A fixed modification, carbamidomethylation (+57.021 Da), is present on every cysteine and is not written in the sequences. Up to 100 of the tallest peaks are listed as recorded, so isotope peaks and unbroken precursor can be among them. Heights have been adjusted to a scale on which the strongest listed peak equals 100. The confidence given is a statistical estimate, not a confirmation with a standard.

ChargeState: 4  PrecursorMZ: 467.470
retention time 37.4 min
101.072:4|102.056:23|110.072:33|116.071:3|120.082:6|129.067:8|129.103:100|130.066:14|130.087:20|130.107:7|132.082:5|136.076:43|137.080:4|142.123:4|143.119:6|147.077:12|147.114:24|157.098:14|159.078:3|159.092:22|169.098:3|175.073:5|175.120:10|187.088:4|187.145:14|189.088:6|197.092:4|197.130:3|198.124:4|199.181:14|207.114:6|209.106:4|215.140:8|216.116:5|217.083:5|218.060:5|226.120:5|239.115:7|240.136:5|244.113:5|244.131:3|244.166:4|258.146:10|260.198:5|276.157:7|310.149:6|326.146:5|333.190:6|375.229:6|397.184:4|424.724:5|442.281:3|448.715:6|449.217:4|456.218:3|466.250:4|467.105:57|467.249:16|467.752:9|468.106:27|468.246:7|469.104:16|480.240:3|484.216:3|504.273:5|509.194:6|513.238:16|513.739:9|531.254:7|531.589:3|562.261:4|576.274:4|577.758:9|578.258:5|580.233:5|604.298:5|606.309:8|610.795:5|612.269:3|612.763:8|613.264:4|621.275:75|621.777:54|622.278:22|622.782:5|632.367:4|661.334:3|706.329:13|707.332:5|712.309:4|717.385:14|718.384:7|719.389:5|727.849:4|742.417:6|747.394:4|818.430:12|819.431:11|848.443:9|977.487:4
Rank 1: SSTHAYGWETDKEVEK (99%)
Elemental formula: C81H119N21O30
Calculated monoisotopic mass: 1865.8432 Da
Bond coverage: 13 of 15
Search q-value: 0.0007
Protein's organism: Candida albicans
Measured neutral mass: 1865.851 Da
Specificity: one end was not made by the enzyme
Order taken from the database: G7-W8
Peak assignments:
  102.056 imm E
  110.072 imm H
  129.103 y1-H2O
  130.066 y2-NH3 2+
  130.087 y1-NH3
  130.107 y1-H2O iso1
  136.076 imm Y
  137.080 imm Y iso1
  147.077 a2
  147.114 y1
  159.092 imm W
  175.073 b2
  258.146 y2-H2O
  276.157 y2
  326.146 internal STH
  375.229 y3
  397.184 internal STHA
  424.724 y7 2+
  480.240 y8-H2O 2+
  484.216 b5
  504.273 y4
  531.254 y13 3+
  531.589 y13 3+ iso1
  610.795 y10 2+
  632.367 y5
  727.849 y12 2+
  747.394 y6
  848.443 y7
  977.487 y8

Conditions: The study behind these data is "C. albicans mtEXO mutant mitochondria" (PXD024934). The sample was obtained from Candida albicans. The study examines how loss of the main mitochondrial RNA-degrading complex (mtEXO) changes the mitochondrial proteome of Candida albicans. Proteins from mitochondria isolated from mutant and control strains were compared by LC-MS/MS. Proteins were subjected to digestion with trypsin. MS instrument: LTQ Orbitrap Elite | fragmentation: HCD.